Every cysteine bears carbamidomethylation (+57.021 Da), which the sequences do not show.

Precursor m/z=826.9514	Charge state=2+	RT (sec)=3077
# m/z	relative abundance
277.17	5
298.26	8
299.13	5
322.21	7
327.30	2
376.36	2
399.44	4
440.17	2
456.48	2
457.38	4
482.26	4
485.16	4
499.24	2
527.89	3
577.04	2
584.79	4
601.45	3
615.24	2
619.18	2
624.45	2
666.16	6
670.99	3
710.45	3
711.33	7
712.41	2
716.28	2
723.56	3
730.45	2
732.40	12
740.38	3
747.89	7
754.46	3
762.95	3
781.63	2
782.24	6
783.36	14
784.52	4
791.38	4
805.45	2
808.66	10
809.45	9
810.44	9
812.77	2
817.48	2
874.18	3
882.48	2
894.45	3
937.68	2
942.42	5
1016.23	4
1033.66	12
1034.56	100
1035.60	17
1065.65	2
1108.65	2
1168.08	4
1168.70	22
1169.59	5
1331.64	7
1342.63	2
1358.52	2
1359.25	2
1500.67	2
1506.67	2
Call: SAYYK(+6.02)PLLSAEEAAK(+6.02)
Estimated probability: 99%
Formula: C63[13C]12H117N17O24; Error: +1.4 ppm; Share of listed intensity explained: 57%; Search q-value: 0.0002; From protein: Staphylococcal nuclease domain-containing protein 1 (Snd1, Q78PY7); Residues: 637-651; Order not fixed by the main ion series: A10-E12
Peak labels:
1034.56  y10
1168.70  y11
1035.60  y10 13C
783.36  y14(2+)
1331.64  y12
322.21  b3
711.33  y7
747.89  y13(2+)
277.17  y3-H2O
1169.59  y11 13C
942.42  b8
584.79  y11(2+)
485.16  b4
601.45  b5-H2O
619.18  b5
937.68  y9
1358.52  b12
712.41  y7 13C
1500.67  b14
716.28  b6
624.45  y6

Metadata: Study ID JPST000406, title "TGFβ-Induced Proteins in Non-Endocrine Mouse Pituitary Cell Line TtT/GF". Species: Mus musculus. Experimental condition: strain: TtT/GF; material: cultured cells; silac mix: vehicle (light) and TGFβ (heavy); fraction: fraction 10. Protease for the digest: trypsin. Data acquired on LTQ Orbitrap. Expect fragment mass errors of up to 0.5 m/z.